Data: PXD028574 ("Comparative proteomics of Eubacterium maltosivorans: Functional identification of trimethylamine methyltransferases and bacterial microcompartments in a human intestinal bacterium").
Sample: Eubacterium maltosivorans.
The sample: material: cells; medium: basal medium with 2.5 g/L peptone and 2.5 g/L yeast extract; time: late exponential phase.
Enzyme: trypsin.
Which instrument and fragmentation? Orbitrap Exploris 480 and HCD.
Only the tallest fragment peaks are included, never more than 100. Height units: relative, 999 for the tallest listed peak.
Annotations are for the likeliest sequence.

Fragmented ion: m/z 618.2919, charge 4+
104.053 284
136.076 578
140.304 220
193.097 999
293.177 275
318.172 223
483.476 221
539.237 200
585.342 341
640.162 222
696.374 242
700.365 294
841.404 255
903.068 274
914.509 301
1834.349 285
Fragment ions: 585.342 [y5], 293.177 [y5^2], 700.365 [y6], 914.509 [y8], 193.097 [a2], 104.053 [immonium M], 136.076 [immonium Y]
Hits:
#1 GYMTTVHAYTGDQMTLDGPQRK 60%